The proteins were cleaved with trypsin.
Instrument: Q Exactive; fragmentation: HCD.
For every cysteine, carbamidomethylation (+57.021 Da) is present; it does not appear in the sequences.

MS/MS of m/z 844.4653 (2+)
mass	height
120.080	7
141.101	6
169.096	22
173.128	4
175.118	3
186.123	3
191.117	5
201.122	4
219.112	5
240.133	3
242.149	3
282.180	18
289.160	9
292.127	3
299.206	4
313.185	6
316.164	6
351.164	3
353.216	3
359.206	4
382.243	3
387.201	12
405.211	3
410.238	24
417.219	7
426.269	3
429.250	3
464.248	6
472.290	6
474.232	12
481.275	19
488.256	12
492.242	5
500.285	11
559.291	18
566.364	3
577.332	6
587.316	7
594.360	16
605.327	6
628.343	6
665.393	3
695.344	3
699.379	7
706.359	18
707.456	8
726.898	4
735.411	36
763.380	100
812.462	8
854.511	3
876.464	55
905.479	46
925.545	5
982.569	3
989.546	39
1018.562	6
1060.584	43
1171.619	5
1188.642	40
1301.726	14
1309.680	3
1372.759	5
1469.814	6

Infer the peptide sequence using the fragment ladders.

In neutral form, the 2+ precursor at m/z 844.4653 has a mass of 1686.916 Da.

y series read C-terminus first; origin at water plus a proton (19.018):
y1 175.118: +156.100 = R
y 289.160: +114.042 = maybe N, or G + G
y 417.219: +128.059 = Q
y 488.256: +71.037 = A
y 559.291: +71.035 = A
y 706.359: +147.068 = F
y 763.380: +57.021 = G
y 876.464: +113.084 = L/I
y 989.546: +113.082 = L/I
y 1060.584: +71.038 = A
y 1188.642: +128.058 = Q
y 1301.726: +113.084 = L/I
y 1372.759: +71.033 = A
y 1469.814: +97.055 = P
Remaining mass between the last y ion and MH+: 218.11 = maybe A + F; order not shown

b ladder from the N-terminus, baseline proton = 1.007:
b2 219.112: +218.105 = maybe A + F; order not shown
b3 316.164: +97.052 = P
b4 387.201: +71.037 = A
b5 500.285: +113.084 = L/I
b6 628.343: +128.058 = Q
b7 699.379: +71.036 = A
b8 812.462: +113.083 = L/I
b9 925.545: +113.083 = L/I
b10 982.569: +57.024 = G

Reading, N- to C-terminus: <218.105>PALQALLGFAAQ<114.042>R (unresolved stretches are given as masses). Leu and Ile weigh the same, so both are written L.

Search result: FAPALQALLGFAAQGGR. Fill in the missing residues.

218.105: FA, 218.106 by calculation
114.042: GG, 114.043 by calculation
Calculated mass 1686.921 Da; observed 1686.916 Da.

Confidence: secure, 99%
What each peak is:
y1: 175.118
y3: 289.160
y4: 417.219
y5: 488.256
y6: 559.291
y7: 706.359
y8: 763.380
y9: 876.464
y10: 989.546
y11: 1060.584
y12: 1188.642
y13: 1301.726
y14: 1372.759
y15: 1469.814
y15 2+: 735.411
b2: 219.112
b3: 316.164
b4: 387.201
b5: 500.285
b6: 628.343
b7: 699.379
b8: 812.462
b9: 925.545
b10: 982.569
y12-NH3: 1171.619
y15-NH3 2+: 726.898
a2: 191.117
a4: 359.206
a5: 472.290
int AP-CO: 141.101
int AP: 169.096
int APA: 240.133
int LQ: 242.149
int PAL: 282.180
int ALQ: 313.185
int APAL: 353.216
int PALQ: 410.238
int LQAL: 426.269
int PALQA: 481.275
int PALQAL: 594.360
immonium F: 120.080